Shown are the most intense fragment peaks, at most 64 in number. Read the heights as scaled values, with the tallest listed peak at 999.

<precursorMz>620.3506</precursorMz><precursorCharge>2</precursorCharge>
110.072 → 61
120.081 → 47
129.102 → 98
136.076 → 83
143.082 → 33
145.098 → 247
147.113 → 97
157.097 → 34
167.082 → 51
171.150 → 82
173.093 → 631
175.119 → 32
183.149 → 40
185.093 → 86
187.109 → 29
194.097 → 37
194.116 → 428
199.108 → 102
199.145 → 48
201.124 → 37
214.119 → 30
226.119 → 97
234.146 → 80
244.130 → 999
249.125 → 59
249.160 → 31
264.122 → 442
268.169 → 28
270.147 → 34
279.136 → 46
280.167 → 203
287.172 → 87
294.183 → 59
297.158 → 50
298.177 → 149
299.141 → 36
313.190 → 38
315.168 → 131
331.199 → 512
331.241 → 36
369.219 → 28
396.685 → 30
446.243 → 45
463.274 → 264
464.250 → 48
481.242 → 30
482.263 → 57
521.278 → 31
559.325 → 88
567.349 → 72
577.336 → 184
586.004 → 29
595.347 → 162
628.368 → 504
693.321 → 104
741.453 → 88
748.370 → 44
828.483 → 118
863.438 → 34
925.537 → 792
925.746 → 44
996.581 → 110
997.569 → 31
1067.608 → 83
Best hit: TAAAPSLPSIPSK (prob. 99%)
Formula: C55H94N14O18
Mass error: -0.3 ppm
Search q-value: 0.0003
From protein: Protein claret segregational (ncd, P20480)
Taxon: Drosophila melanogaster
Precursor neutral mass: 1238.687 Da
Fragment ions:
129.102: y1-H2O
143.082: AA internal
145.098: a2
147.113: y1
157.097: PS-CO internal
167.082: PS-H2O internal
173.093: b2
185.093: PS internal
201.124: SL internal
214.119: AAA internal
226.119: b3-H2O
234.146: y2
244.130: b3
280.167: PSL-H2O internal
287.172: a4
297.158: b4-H2O
298.177: PSL internal
313.190: y3-H2O
315.168: b4
331.199: y3
463.274: y9 2+
481.242: b6-H2O
482.263: PSLPS internal
595.347: PSLPSI internal
628.368: y6
741.453: y7
828.483: y8
925.537: y9
996.581: y10
1067.608: y11

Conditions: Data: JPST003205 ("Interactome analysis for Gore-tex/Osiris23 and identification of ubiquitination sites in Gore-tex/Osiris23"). The sample was sourced from Drosophila melanogaster. The study asks how the ER protein Gore-tex/Osiris23 (Gox) drives nanopore formation in Drosophila olfactory hair cuticle through ER-phagy and endocytosis. Affinity purification mass spectrometry of tagged Gox expressed in S2 cells was used to find interacting proteins, and a PTM analysis mapped Gox ubiquitination sites. Experimental condition: strain: Schneider 2 (S2) cells; material: cultured cells; medium: Sf-900II serum-free medium. The protease here was trypsin.